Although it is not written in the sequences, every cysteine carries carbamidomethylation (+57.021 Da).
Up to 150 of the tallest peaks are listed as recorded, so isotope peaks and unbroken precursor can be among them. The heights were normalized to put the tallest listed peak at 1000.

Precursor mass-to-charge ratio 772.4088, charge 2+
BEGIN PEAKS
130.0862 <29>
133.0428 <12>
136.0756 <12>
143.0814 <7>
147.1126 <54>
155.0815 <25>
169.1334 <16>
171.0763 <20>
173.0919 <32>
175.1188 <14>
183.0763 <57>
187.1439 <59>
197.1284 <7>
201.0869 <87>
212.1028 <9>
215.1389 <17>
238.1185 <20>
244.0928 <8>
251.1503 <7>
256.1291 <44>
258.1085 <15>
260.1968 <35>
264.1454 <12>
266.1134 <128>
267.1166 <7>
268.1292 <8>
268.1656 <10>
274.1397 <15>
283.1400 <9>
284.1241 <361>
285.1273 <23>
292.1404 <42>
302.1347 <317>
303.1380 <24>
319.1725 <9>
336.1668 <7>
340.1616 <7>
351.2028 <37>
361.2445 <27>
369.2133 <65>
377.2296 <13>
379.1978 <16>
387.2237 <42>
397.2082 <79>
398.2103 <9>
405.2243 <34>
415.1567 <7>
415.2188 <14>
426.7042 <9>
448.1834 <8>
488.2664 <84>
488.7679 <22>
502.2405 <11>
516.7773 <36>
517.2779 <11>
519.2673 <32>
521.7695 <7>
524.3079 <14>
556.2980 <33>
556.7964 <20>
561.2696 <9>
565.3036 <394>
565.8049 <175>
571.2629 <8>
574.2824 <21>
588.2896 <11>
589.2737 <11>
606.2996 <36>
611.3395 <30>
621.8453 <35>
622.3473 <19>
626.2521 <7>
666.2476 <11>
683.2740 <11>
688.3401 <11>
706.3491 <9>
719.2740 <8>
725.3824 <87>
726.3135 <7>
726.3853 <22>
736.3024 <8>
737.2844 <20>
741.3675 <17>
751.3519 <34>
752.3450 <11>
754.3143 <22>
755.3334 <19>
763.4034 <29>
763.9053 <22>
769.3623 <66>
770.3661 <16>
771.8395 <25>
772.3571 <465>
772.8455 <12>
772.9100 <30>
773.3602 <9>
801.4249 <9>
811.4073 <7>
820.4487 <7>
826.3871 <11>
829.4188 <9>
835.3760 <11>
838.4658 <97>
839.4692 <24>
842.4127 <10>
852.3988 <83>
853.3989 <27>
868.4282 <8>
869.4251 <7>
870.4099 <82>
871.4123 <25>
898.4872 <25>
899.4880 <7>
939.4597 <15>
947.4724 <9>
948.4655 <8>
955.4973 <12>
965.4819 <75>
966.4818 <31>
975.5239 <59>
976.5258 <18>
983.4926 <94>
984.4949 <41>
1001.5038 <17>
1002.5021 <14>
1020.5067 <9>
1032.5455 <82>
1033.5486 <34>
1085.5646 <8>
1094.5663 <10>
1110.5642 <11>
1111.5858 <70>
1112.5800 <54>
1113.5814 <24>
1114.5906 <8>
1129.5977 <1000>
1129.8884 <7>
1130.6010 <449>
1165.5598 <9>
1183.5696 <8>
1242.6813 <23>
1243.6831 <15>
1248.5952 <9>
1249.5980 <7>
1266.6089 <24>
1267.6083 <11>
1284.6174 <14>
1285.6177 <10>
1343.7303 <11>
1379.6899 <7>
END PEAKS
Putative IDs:
- EATIPGHLNSYTIK, near certain, 99%
Modified residues: none
Calculated mass: 1542.8042 Da
Explained intensity: 70%
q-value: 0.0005
Annotated peaks: [(130.0862, "y1-NH3"), (136.0756, "imm. Y"), (147.1126, "y1"), (155.0815, "internal-PG"), (173.0919, "a2"), (183.0763, "b2-H2O"), (187.1439, "internal-TI-CO"), (197.1284, "internal-TI-H2O"), (201.0869, "b2"), (215.1389, "internal-TI"), (251.1503, "internal-HL"), (260.1968, "y2"), (268.1656, "internal-IPG"), (274.1397, "a3"), (284.1241, "b3-H2O"), (285.1273, "b3-H2O iso1"), (292.1404, "internal-PGH"), (302.1347, "b3"), (303.1380, "b3 iso1"), (361.2445, "y3"), (369.2133, "internal-TIPG"), (387.2237, "a4"), (397.2082, "b4-H2O"), (398.2103, "b4-H2O iso1"), (405.2243, "internal-IPGH"), (415.2188, "b4"), (488.2664, "y8^2+"), (488.7679, "y8^2+ iso1"), (502.2405, "b10-NH3^2+"), (516.7773, "y9^2+"), (517.2779, "y9^2+ iso1"), (519.2673, "internal-PGHLN"), (524.3079, "y4"), (556.2980, "y10-H2O^2+"), (556.7964, "y10-H2O^2+ iso1"), (565.3036, "y10^2+"), (565.8049, "y10^2+ iso1"), (606.2996, "internal-PGHLNS"), (611.3395, "y5"), (621.8453, "y11^2+"), (622.3473, "y11^2+ iso1"), (688.3401, "b7-H2O"), (706.3491, "b7"), (725.3824, "y6"), (726.3853, "y6 iso1"), (763.4034, "precursor-H2O^2+"), (763.9053, "precursor-H2O^2+ iso1"), (801.4249, "b8-H2O"), (820.4487, "y7-H2O"), (838.4658, "y7"), (839.4692, "y7 iso1"), (975.5239, "y8"), (976.5258, "y8 iso1"), (1020.5067, "b10"), (1032.5455, "y9"), (1033.5486, "y9 iso1"), (1111.5858, "y10-H2O"), (1112.5800, "y10-H2O iso1"), (1113.5814, "y10-H2O iso2"), (1114.5906, "y10-H2O iso3"), (1129.5977, "y10"), (1130.6010, "y10 iso1"), (1165.5598, "b11-H2O"), (1183.5696, "b11"), (1242.6813, "y11"), (1243.6831, "y11 iso1"), (1266.6089, "b12-H2O"), (1267.6083, "b12-H2O iso1"), (1284.6174, "b12"), (1285.6177, "b12 iso1"), (1343.7303, "y12"), (1379.6899, "b13-H2O")]

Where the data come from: Origin (species): Homo sapiens. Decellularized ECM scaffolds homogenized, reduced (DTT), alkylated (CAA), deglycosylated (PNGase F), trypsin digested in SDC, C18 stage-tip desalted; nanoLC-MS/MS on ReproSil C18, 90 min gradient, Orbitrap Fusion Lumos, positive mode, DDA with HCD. The enzyme used for digestion was trypsin. The instrument in this experiment was Orbitrap Fusion Lumos; ions were fragmented by HCD.